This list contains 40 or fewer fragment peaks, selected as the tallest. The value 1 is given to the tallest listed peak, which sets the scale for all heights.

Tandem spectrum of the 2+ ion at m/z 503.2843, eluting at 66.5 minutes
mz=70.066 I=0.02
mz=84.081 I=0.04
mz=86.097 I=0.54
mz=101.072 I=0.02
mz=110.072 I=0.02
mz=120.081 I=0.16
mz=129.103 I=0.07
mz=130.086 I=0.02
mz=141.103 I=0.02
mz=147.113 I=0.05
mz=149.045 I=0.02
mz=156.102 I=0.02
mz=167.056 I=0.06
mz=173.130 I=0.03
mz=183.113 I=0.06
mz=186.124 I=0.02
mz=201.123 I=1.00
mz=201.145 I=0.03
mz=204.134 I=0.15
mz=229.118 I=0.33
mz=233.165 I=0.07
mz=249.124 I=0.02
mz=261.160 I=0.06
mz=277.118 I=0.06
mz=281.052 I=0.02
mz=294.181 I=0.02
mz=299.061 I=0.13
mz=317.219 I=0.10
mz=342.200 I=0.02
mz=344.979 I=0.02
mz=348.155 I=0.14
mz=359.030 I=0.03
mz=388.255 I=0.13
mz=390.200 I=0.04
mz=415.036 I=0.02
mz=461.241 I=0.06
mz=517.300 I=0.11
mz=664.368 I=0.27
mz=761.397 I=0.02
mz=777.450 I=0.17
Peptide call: DLLFEALGK - 99%
Chemical formula: C47H76N10O14 | Calculated monoisotopic mass: 1004.5542 Da | Backbone bonds with an ion: 7 of 8 | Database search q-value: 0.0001 | Protein: Phenylalanine--tRNA ligase beta subunit (beta-PheRS, Q9VCA5) | Protein positions: 9-17 | Precursor neutral mass: 1004.554 Da | Order taken from the database: D1-L2
Fragment matches: 201.123 a2; 86.097 immonium L/I; 229.118 b2; 664.368 y6; 777.450 y7; 120.081 immonium F; 204.134 y2; 348.155 int(FEA); 388.255 y4; 517.300 y5; 317.219 y3; 129.103 y1-H2O; 233.165 int(LF-CO); 261.160 int(LF); 461.241 int(LFEA); 277.118 int(FE); 147.113 y1; 390.200 int(LFE); 84.081 immonium K-NH3; 186.124 y2-H2O; 342.200 b3; 130.086 y1-NH3; 249.124 int(FE-CO)

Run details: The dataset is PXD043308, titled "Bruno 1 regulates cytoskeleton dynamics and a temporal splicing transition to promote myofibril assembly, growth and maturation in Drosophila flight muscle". Sample source (organism): Drosophila melanogaster. Sample details: material: flight muscle. The digesting enzyme was trypsin. Measured on Q Exactive HF (HCD).